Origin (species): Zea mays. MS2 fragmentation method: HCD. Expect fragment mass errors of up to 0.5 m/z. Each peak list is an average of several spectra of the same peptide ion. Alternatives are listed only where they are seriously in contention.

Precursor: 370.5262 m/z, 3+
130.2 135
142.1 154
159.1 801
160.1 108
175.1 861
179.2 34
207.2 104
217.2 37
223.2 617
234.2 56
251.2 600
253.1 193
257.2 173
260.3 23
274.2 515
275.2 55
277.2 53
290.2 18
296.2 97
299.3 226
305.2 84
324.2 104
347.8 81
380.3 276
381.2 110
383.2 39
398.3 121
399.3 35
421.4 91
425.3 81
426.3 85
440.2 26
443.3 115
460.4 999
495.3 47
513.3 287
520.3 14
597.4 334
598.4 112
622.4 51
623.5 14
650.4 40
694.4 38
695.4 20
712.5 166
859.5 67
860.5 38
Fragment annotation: 175.1 = y1, 274.2 = y2, 460.4 = y3, 597.4 = y4, 299.3 = y4^2, 712.5 = y5, 859.5 = y6, 251.2 = b2, 398.3 = b3, 513.3 = b4, 257.2 = b4^2, 650.4 = b5, 443.3 = y3-NH3, 694.4 = y5-H2O, 347.8 = y5-H2O^2, 421.4 = y6-H2O^2, 380.3 = b3-H2O, 495.3 = b4-H2O, 223.2 = a2, 159.1 = imm(W), 399.3 = b3+i, 598.4 = y4+i, 860.5 = y6+i
Best candidate: HLFDHWVR 99%
Modifications: none
Monoisotopic mass: 1108.5566 Da
Residues the ladder does not order: H1-L2